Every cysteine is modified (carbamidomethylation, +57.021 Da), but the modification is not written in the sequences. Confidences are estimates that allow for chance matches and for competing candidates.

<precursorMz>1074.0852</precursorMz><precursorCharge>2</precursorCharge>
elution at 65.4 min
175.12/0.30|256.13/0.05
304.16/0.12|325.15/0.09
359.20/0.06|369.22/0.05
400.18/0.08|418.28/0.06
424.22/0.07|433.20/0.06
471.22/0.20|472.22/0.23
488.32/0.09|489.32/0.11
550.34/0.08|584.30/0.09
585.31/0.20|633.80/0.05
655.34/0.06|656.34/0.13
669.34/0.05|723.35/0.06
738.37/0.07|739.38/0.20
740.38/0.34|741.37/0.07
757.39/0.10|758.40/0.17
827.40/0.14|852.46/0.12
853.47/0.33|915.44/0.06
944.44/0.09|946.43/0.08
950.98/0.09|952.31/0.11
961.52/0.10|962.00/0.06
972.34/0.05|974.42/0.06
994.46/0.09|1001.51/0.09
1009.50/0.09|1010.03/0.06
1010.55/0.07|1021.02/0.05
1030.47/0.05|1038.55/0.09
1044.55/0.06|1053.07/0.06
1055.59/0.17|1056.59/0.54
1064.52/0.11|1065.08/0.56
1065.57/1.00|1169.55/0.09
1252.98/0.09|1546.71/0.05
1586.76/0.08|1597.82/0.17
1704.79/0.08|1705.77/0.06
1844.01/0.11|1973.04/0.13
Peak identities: 175.12 -> y1 +R | 304.16 -> y2 +E | 433.20 -> y3 +E | 1597.82 -> y17 | 961.52 -> y20^2 +PAR | 1010.03 -> y21^2 +P | 550.34 -> b5 | 1844.01 -> b20 | 1973.04 -> b21 +E | 1001.51 -> y21-NH3^2 | 1065.08 -> precursor-H2O^2 | 1065.57 -> precursor-NH3^2 | 256.13 -> int PSA
Possible identities: {"KPPARPSAAAAAIAVAAAEEER": 0.85}
Modifications: none
Intensity explained: 33%
Bond coverage: 6 of 21
Source protein: U3 small nucleolar RNA-associated protein 18 homolog (UTP18, Q9Y5J1)
Position in protein: 49-70
Protein's organism: Homo sapiens
Order not shown by the fragments: P3-R5, P6-E19

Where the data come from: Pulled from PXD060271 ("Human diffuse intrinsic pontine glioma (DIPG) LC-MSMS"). Species: Homo sapiens. Sample conditions: material: cells; extract: anti-Flag immunoprecipitation. The enzyme used for digestion was trypsin. Acquisition details: instrument Q Exactive HF, fragmentation HCD.